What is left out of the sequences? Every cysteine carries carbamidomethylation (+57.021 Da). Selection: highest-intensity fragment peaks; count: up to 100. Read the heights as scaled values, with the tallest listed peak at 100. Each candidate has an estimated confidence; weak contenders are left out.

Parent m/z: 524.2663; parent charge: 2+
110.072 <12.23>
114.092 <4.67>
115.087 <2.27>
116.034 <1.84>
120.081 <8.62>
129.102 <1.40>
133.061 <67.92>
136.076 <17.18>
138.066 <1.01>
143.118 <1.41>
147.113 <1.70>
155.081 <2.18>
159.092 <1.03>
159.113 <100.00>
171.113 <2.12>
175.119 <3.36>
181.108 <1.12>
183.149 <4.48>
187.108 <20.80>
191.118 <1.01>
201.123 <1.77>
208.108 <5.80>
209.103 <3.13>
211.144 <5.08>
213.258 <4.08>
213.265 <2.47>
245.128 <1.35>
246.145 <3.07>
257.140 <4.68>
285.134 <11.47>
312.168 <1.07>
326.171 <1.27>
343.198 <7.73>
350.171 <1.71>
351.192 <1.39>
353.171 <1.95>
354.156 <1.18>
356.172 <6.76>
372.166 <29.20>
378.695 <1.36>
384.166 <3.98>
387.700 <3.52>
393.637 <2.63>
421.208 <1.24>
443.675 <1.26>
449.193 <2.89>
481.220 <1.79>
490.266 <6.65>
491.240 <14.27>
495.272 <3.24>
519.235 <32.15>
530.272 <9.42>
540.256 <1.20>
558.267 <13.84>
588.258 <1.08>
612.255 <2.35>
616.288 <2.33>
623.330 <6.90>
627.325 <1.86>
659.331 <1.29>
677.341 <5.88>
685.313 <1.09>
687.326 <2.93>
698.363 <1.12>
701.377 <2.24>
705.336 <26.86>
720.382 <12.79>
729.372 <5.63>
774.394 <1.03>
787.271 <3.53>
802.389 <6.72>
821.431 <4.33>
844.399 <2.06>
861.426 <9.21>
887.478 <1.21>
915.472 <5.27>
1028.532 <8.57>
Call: SVYAHFPIN
Est. probability: 99%
Other candidates: none found
Mods: none
Chemical formula: C50H70N12O13
Error: -0.5 ppm
Intensity explained: 78%
Bonds covered: 7 of 8
From protein: Large ribosomal subunit protein uL6 (RPL9, P32969)
Precursor neutral mass: 1046.518 Da
Cleavage: one end was not made by the enzyme
Order not shown by the fragments: S1-V2
Annotation: 110.07 -> immonium H | 116.03 -> y1-NH3 | 120.08 -> immonium F | 133.06 -> y1 | 136.08 -> immonium Y | 159.11 -> a2 | 181.11 -> internal AH-CO | 183.15 -> internal PI-CO | 187.11 -> b2 | 209.10 -> internal AH | 211.14 -> internal PI | 245.13 -> internal FP | 246.15 -> y2 | 257.14 -> internal HF-CO | 285.13 -> internal HF | 326.17 -> y3-NH3 | 343.20 -> y3 | 350.17 -> b3 | 353.17 -> b6^2 | 356.17 -> internal AHF | 372.17 -> internal YAH | 421.21 -> b4 | 490.27 -> y4 | 495.27 -> internal HFPI | 519.24 -> internal YAHF | 530.27 -> a5 | 540.26 -> b5-H2O | 558.27 -> b5 | 627.33 -> y5 | 677.34 -> a6 | 687.33 -> b6-H2O | 698.36 -> y6 | 705.34 -> b6 | 774.39 -> a7 | 802.39 -> b7 | 844.40 -> y7-NH3 | 861.43 -> y7 | 887.48 -> a8 | 915.47 -> b8

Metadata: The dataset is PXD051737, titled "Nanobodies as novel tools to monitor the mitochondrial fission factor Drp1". Sample origin: Homo sapiens. Sample details: strain: U2OS; material: cell lysate pull-down (bound fraction); extract: nanotrap immunoprecipitation. Peptides were generated by digestion with trypsin. Acquisition was done on Q Exactive HF. These are deconvoluted peaks, so an ion of higher charge, the precursor included, can appear at its 1+ m/z.